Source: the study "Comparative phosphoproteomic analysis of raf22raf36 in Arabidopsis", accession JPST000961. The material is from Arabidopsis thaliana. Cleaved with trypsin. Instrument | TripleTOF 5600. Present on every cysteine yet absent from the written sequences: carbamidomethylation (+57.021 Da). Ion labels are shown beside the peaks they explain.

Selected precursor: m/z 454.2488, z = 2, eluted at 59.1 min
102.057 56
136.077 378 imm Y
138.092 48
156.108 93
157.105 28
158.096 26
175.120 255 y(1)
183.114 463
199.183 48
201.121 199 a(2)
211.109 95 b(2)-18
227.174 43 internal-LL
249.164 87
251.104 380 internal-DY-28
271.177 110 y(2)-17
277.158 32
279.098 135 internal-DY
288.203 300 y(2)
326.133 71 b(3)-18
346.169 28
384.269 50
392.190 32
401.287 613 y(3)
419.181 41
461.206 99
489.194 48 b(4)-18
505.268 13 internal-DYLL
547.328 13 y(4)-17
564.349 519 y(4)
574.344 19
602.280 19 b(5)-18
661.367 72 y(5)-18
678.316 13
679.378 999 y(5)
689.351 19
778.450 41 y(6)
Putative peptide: EVDYLLR [toss-up]; alternatively EVDYLIR [toss-up]
Leucine and isoleucine cannot be told apart here.
Precursor neutral mass: 906.483 Da